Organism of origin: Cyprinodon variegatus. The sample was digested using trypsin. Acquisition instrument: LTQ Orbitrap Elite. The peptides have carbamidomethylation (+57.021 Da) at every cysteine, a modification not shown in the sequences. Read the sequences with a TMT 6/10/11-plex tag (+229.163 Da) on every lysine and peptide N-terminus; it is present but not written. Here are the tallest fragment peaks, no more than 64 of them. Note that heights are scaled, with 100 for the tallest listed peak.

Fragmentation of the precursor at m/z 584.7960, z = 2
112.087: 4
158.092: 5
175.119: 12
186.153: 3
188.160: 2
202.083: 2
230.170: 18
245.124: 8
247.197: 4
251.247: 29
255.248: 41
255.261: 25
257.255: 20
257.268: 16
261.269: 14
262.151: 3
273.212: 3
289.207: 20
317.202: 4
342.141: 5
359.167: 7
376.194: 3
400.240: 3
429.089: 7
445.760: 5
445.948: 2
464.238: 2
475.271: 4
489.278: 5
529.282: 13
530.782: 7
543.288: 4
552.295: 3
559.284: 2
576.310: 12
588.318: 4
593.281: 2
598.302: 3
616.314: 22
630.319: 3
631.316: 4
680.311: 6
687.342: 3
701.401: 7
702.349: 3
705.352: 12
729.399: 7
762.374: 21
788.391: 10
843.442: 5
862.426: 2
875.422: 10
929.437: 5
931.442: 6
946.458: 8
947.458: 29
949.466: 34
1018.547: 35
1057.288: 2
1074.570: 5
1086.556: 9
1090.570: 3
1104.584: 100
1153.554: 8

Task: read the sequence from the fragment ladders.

At charge 2+, a precursor m/z of 584.7960 gives a neutral mass of 1167.577 Da.

The y ladder begins at 19.018 (water plus a proton) and is read from the C-terminus:
y1 175.119: +156.101 = R
y2 262.151: +87.032 = S
y3 376.194: +114.043 = N
y4 489.278: +113.084 = L/I
y5 576.310: +87.032 = S
y6 705.352: +129.042 = E
From the final y ion to the whole peptide (MH+): 463.23 = tentatively M(+15.99) + S, after taking off the terminal +229.16, order unknown

We read the b series from the N-terminus, starting from a proton (1.007):
b1 317.202: +316.195 = S with the terminal +229.16
b2 464.238: +147.036 = M(+15.99)
b3 593.281: +129.043 = E
b4 680.311: +87.030 = S

It matches SM[Oxidation]ESINSR, which is 1167.576 Da by calculation. The steps do not tell L from I, so the letters chosen there are not shown by the ladders.

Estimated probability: 99%
Interpreted peaks:
  112.087 R-NH3 immonium
  158.092 y1-NH3
  175.119 y1
  230.170 tag ion
  245.124 y2-NH3
  262.151 y2
  289.207 a1
  317.202 b1
  359.167 y3-NH3
  376.194 y3
  400.240 b2-CH4SO
  464.238 b2
  489.278 y4
  529.282 b3-CH4SO
  559.284 y5-NH3
  576.310 y5
  593.281 b3
  616.314 b4-CH4SO
  680.311 b4
  687.342 y6-H2O
  705.352 y6
  729.399 b5-CH4SO
  788.391 y7-CH4SO
  843.442 b6-CH4SO